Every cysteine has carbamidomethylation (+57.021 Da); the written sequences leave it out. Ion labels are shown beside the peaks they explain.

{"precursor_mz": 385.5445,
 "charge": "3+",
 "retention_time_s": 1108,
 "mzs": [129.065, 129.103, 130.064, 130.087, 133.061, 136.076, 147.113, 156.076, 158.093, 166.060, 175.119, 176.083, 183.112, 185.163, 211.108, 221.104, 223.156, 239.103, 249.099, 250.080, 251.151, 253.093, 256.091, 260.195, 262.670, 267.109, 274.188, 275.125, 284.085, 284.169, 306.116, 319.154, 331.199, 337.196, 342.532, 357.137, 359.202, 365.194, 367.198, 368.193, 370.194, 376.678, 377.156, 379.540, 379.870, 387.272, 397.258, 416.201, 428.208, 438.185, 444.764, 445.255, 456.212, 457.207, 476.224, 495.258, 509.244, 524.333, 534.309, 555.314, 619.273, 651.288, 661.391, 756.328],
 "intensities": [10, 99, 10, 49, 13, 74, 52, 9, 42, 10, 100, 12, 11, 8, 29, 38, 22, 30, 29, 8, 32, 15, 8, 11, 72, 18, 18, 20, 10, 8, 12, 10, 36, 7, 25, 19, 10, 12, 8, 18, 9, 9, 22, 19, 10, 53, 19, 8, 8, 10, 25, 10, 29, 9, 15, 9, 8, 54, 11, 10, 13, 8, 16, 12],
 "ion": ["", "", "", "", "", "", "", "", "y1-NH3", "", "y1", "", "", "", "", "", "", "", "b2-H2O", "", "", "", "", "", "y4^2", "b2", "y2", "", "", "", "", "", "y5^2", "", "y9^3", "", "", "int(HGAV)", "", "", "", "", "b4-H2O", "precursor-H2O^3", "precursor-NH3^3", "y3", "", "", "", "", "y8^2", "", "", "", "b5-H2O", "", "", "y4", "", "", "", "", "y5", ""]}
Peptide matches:
  EHGAVHHLVR	99%
PTMs: none
Chemical formula: C50H79N19O13
Intensity explained: 40%
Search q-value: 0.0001
Measured neutral mass: 1153.612 Da

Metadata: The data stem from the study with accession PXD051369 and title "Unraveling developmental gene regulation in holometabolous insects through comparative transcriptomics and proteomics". The biological material was derived from Bombyx mori. Sample details: material: whole animal; time: pupa, day 3 post-pupation; stage: pupa. Peptides were produced with trypsin as the protease. Run on Orbitrap Exploris 480, fragmented with HCD.